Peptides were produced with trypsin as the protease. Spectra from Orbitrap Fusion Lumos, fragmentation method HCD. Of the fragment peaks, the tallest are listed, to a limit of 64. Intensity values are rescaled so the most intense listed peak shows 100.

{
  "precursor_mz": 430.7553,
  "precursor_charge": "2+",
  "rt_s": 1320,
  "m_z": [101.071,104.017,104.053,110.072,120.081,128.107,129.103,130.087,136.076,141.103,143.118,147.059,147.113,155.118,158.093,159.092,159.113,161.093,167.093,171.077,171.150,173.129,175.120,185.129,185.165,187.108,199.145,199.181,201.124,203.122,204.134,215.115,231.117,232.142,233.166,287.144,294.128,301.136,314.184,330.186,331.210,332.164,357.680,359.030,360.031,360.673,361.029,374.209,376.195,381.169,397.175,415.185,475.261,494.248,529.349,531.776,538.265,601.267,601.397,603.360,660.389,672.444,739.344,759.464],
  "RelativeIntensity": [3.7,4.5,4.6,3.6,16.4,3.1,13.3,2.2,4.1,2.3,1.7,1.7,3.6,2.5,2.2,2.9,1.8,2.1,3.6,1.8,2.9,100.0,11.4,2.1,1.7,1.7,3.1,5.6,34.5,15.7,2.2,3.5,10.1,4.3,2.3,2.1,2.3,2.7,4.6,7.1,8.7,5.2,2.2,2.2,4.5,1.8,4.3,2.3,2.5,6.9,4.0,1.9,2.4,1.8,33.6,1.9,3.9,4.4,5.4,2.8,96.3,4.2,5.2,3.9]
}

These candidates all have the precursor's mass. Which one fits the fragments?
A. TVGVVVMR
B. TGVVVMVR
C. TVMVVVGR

C
Compare the matched b and y ions: 5 for A, 3 for B and 8 for C.

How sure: near certain
Assignments:
* 104.053 = imm. M
* 158.093 = y1-NH3+
* 171.150 = VV-CO internal
* 173.129 = a2+
* 175.120 = y1+
* 199.145 = VV internal
* 201.124 = b2+
* 203.122 = VM-CO internal
* 215.115 = y2-NH3+
* 231.117 = VM internal
* 232.142 = y2+
* 314.184 = y3-NH3+
* 330.186 = VMV internal
* 331.210 = y3+
* 332.164 = b3+
* 529.349 = y5+
* 660.389 = y6+
* 759.464 = y7+